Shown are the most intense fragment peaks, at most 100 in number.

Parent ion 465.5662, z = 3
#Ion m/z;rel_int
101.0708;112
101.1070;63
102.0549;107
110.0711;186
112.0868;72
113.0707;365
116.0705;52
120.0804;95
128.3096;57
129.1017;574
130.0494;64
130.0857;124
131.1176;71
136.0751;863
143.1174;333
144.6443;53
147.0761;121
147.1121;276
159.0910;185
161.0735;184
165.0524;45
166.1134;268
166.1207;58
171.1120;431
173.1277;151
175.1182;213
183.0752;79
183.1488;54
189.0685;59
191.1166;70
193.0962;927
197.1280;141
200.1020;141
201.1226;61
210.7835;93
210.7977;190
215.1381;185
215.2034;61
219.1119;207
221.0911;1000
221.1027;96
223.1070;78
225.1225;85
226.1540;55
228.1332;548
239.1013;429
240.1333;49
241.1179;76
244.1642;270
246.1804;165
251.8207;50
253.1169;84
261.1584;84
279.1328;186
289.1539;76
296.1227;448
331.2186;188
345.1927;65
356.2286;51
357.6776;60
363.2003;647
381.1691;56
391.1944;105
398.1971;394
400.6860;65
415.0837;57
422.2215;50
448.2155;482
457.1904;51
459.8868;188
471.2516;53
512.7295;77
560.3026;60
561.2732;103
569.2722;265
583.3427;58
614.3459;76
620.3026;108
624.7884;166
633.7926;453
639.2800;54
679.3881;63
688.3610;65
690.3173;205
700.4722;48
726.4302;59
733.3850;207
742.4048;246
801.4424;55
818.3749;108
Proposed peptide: KELNDWYDRR
Est. probability: 99%
Alternatives: none in contention
Elemental formula: C61H91N19O19
Monoisotopic mass: 1393.6739 Da
Intensity explained: 22%
Protein match: Clathrin light chain (LOC116291956, A0A6P8HQW3)
Precursor neutral mass: 1393.677 Da
Residues whose order the peaks leave open: N4-D5, W6-D8
Matched peaks: 175.1182 is y1; 331.2186 is y2; 166.1134 is y2(2+); 398.1971 is y5(2+); 512.7295 is y7(2+); 569.2722 is y8(2+); 633.7926 is y9(2+); 624.7884 is y9-H2O(2+); 240.1333 is b2-H2O; 241.1179 is b2-NH3; 101.1070 is a1; 459.8868 is parent-NH3(3+); 102.0549 is Imm-E; 112.0868 is Imm-R-NH3; 136.0751 is Imm-Y; 159.0910 is Imm-W

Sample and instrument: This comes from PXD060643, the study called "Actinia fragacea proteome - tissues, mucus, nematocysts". Sampled organism(s): Actinia fragacea. Recorded for this sample: extract: SDT buffer protein extract, trypsin digest. The peptides come from proteins digested with trypsin. Measured on Q Exactive HF.